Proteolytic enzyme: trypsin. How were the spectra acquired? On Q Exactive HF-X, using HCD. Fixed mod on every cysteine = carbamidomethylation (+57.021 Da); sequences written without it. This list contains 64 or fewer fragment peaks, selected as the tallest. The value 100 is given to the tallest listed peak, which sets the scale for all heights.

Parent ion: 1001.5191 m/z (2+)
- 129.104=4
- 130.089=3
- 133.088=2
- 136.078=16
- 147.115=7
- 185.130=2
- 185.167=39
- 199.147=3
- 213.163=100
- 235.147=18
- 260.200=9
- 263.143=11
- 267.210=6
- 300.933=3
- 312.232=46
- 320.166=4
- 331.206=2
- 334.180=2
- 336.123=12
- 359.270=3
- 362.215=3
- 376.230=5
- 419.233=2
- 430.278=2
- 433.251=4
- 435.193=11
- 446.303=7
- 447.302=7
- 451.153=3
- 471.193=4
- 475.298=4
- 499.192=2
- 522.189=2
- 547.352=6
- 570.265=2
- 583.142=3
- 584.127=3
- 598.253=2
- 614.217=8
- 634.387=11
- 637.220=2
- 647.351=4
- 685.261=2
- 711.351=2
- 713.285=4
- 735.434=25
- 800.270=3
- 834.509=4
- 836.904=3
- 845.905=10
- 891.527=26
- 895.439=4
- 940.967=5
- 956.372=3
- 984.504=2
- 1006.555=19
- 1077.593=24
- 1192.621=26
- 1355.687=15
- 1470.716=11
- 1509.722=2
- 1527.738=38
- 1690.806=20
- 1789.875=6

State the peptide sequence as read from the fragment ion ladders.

The precursor is at m/z 1001.5191, its charge is 2+, and its neutral mass is 2001.024 Da.

y-ion series, C-terminus onward, starting at 19.018 (water plus a proton):
y1 147.115: +128.097 = K
y2 260.200: +113.085 = L/I
y3 359.270: +99.070 = V
y4 446.303: +87.033 = S
y5 547.352: +101.049 = T
y6 634.387: +87.035 = S
y7 735.434: +101.047 = T
y8 834.509: +99.075 = V
y9 891.527: +57.018 = G
y10 1006.555: +115.028 = D
y11 1077.593: +71.038 = A
y12 1192.621: +115.028 = D
y13 1355.687: +163.066 = Y
y14 1470.716: +115.029 = D
y15 1527.738: +57.022 = G
y16 1690.806: +163.068 = Y
y17 1789.875: +99.069 = V
Delta mass, final y ion to intact peptide (MH+): 212.16 = a gap (could be L/I + V, in either order)

The b ions, taken from the N-terminus, build up from a proton (1.007):
b2 213.163: +212.156 = a gap (could be L/I + V, in either order)
b3 312.232: +99.069 = V
b4 475.298: +163.066 = Y
b6 647.351: +172.053 = a gap (could be D + G, in either order)

The steps fix <212.156>VYGDYDADGVTSTSVLK, where a mass stands for residues that they leave open. L stands for leucine or isoleucine, which have the same mass.

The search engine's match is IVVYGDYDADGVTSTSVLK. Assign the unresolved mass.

IV accounts for the 212.156 gap (calc. 212.152).
Peptide mass: 2000.994 Da (calculated).

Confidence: 99%
Marked peaks: y1-H2O at 129.10, y1-NH3 at 130.09, immonium Y at 136.08, y1 at 147.12, a2 at 185.17, int(VV) at 199.15, b2 at 213.16, int(VY-CO) at 235.15, y2 at 260.20, int(VY) at 263.14, b3 at 312.23, int(VYG) at 320.17, int(YGD) at 336.12, y3 at 359.27, int(VVY) at 362.22, int(VVYG) at 419.23, int(VYGD) at 435.19, y4 at 446.30, a4 at 447.30, int(GDYD) at 451.15, b4 at 475.30, int(YGDY) at 499.19, y5 at 547.35, y6 at 634.39, b6 at 647.35, y7 at 735.43, y8 at 834.51, y16-H2O++ at 836.90, y16++ at 845.91, y9 at 891.53, y17++ at 895.44, y10 at 1006.56, y11 at 1077.59, y12 at 1192.62, y13 at 1355.69, y14 at 1470.72, y15-H2O at 1509.72, y15 at 1527.74, y16 at 1690.81, y17 at 1789.88